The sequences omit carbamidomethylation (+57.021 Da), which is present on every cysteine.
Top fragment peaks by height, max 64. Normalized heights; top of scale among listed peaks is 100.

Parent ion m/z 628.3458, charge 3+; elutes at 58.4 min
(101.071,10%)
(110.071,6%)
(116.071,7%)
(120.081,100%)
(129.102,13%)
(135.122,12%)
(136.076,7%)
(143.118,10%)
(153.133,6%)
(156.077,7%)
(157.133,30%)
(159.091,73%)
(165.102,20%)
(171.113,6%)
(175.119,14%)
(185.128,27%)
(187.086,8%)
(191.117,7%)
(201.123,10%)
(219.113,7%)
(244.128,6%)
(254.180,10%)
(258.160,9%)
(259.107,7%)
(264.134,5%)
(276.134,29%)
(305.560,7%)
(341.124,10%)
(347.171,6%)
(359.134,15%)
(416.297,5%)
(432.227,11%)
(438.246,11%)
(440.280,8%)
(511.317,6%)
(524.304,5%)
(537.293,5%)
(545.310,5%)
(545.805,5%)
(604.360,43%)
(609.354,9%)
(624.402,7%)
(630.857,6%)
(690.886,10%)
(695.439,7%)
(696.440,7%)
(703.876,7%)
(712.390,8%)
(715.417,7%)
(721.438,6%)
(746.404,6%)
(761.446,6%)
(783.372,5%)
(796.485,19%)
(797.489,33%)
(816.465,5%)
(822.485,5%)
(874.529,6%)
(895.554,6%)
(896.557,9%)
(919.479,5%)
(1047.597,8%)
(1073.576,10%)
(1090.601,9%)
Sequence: IAFQYGITDLR[Deamidated]GMLKR
Conf.: 90%
Elemental formula: C85H139N23O23S; Theoretical neutral mass: 1882.0135 Da; Error: +1.1 ppm; Intensity explained: 38%; Backbone bonds with an ion: 9 of 15; Neutral mass: 1882.016 Da; Stretches of unproven order: I1-A2, F3-Q4, G6-I7, T8-D9, G12-M13, L14-K15
Explained peaks: y1 175.12, y3 416.30, y5 604.36, y6 761.45, y7 874.53, y9 1090.60, y9^2+ 545.81, y11^2+ 630.86, y12^2+ 712.39, b2 185.13, y9-NH3 1073.58, y9-NH3^2+ 537.29, y12-NH3^2+ 703.88, a2 157.13, AFQ internal 347.17, imm(Q) 101.07, imm(F) 120.08, imm(Y) 136.08

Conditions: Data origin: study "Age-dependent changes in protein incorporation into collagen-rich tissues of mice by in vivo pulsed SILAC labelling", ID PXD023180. The origin of the sample is Mus musculus. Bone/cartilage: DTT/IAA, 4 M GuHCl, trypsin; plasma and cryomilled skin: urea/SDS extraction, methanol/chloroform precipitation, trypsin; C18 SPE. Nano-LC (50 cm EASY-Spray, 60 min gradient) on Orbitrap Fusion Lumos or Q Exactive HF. Sample conditions: treatment: pulsed SILAC heavy lysine diet. Enzyme: trypsin. Fragment ions were generated by HCD.